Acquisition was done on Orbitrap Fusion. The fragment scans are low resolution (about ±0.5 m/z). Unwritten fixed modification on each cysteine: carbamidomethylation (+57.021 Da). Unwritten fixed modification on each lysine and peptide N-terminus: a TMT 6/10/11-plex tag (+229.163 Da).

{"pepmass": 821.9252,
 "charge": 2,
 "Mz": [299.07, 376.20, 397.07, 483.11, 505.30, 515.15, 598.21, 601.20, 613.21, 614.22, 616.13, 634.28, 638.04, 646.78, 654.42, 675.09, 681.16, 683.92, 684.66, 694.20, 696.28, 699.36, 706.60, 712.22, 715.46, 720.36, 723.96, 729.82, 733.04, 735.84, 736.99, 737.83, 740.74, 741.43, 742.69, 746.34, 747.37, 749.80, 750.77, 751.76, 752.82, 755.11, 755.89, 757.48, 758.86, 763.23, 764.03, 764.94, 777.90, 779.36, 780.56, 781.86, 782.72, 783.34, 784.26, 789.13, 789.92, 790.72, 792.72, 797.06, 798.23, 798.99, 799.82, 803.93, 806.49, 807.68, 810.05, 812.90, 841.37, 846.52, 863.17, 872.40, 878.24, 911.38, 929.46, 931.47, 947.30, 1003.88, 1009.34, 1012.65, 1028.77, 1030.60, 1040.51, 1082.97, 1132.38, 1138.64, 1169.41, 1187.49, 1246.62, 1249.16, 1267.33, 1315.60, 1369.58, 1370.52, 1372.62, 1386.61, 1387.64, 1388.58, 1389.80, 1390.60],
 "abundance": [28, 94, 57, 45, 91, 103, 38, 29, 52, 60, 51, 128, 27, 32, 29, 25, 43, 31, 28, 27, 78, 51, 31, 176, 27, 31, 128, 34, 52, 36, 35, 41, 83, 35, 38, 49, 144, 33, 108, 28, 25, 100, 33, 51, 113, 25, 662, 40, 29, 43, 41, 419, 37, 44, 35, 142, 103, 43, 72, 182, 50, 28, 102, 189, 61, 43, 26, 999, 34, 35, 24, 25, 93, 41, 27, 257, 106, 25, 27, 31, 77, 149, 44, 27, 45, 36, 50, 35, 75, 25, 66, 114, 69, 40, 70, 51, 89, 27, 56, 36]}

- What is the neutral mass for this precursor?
  The value is 1641.836 Da, the product of (m/z − 1.00728) and 2.

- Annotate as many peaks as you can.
  376.20 [y1]; 505.30 [y2]; 634.28 [y3]; 747.37 [y4]; 846.52 [y5]; 1246.62 [y9]; 397.07 [b1]; 696.28 [b4]; 1009.34 [b7]; 929.46 [y6-H2O]; 598.21 [b4-H3PO4]; 699.36 [b5-H3PO4]; 779.36 [b5-H2O]; 878.24 [b6-H2O]; 911.38 [b7-H3PO4]; 1040.51 [b8-H3PO4]; 483.11 [a2]; 812.90 [precursor-H2O²⁺]

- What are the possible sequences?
  1) S[+79.9663]NGQTVIEEK | 99%

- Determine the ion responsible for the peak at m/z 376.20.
  Assignment for m/z 376.20: y1, i.e. the last residue (K), charge 1+.

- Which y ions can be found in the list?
  y1, y2, y3, y4, y5 and y9.